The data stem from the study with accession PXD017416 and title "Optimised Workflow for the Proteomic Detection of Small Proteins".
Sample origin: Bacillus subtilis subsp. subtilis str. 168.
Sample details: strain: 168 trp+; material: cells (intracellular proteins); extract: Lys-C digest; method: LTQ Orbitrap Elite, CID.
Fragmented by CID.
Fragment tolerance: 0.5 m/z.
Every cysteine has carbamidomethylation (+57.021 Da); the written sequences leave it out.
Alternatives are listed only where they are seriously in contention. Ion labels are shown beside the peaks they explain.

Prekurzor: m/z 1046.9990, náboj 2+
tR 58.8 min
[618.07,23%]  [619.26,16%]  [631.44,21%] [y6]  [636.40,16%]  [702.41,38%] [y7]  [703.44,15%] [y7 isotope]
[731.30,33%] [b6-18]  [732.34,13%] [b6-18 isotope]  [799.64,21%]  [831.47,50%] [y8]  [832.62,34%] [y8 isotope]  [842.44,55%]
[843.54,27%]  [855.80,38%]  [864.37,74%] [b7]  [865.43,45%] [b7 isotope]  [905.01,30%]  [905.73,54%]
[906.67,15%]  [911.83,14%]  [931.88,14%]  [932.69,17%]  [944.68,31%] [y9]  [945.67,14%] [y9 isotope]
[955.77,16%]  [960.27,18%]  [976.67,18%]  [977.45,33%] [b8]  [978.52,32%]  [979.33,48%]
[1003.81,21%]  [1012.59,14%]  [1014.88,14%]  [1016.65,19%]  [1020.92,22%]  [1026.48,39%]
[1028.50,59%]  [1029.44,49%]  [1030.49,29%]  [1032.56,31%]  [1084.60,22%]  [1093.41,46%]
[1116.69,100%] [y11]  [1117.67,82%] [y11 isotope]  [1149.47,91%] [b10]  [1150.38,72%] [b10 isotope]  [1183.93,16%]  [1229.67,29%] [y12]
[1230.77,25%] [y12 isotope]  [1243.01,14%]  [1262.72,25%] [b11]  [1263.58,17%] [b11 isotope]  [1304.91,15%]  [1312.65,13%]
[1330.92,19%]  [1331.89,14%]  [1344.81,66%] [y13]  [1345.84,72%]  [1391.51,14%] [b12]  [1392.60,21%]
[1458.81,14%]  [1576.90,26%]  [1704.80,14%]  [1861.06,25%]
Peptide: [+26.0157]-EYDDSIDLGDIEALQGVSK
Estimated confidence: 30%